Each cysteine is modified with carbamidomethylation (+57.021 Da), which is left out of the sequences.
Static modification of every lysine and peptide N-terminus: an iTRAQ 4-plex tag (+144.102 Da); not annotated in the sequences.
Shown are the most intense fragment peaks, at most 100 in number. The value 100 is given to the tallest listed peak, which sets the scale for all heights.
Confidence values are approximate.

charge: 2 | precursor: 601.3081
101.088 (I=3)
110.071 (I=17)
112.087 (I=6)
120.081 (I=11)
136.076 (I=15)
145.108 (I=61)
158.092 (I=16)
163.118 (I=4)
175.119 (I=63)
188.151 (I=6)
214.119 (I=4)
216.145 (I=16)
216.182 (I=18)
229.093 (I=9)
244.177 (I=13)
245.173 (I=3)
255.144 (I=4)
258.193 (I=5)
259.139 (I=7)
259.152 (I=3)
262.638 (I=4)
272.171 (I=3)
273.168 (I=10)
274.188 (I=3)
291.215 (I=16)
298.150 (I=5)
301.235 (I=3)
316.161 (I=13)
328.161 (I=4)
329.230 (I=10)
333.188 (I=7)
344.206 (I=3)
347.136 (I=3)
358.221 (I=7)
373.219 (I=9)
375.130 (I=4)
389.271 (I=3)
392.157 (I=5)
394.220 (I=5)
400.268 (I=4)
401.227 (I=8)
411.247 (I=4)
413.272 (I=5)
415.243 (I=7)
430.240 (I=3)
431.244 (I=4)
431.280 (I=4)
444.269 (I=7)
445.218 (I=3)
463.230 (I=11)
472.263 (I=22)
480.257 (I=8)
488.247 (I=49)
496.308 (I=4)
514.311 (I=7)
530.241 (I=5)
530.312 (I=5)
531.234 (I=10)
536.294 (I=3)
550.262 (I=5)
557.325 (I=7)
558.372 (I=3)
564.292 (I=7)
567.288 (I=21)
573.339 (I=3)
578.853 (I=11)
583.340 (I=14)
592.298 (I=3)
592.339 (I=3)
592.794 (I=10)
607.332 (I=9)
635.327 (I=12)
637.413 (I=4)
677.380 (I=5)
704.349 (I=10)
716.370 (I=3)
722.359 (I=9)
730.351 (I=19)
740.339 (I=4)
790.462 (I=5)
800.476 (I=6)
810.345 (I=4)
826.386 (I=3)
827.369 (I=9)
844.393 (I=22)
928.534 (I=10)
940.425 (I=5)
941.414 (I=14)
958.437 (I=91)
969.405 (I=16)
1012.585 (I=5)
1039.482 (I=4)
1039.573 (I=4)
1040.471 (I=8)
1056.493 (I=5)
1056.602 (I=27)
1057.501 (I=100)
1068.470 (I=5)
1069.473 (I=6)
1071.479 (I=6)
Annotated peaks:
R-NH3 immonium: 112.087
F immonium: 120.081
Y immonium: 136.076
whole tag: 145.108
y1-NH3: 158.092
y1: 175.119
a1: 216.182
internal NN: 229.093
b1: 244.177
y2-NH3: 259.139
y3-NH3: 316.161
y3: 333.188
b2: 358.221
internal NNY: 392.157
a3: 444.269
y4-NH3: 463.230
b3: 472.263
y4: 480.257
y5-NH3: 550.262
y5: 567.288
parent-H2O 2+: 592.298
parent-NH3 2+: 592.794
a4: 607.332
b4: 635.327
b5-H2O: 704.349
b5: 722.359
y6: 730.351
y7-H2O: 826.386
y7-NH3: 827.369
y7: 844.393
y8-H2O: 940.425
y8-NH3: 941.414
y8: 958.437
Candidates, best first:
1) VNNYSFGTR | almost certain, 99%
Formula: C50[13C]3H80N15[15N]O16 | Calculated monoisotopic mass: 1200.6009 Da | Precursor mass error: +0.6 ppm | Share of listed intensity explained: 49% | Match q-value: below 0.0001 | Source protein: Ciliary microtubule-associated protein 3 (Cimap3, Q9D9W1) | Residues: 23-31 | Protein's organism: Mus musculus | Measured neutral mass: 1200.602 Da | Order not fixed by the main ion series: G7-T8

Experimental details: The material is from Mus musculus. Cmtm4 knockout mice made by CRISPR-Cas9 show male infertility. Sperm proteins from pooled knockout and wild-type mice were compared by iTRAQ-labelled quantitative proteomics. Conditions of this sample: material: sperm; itraq mix: Cmtm4 knockout and wild type. Protein digestion was performed with trypsin. Tandem mass spectra were obtained on Q Exactive.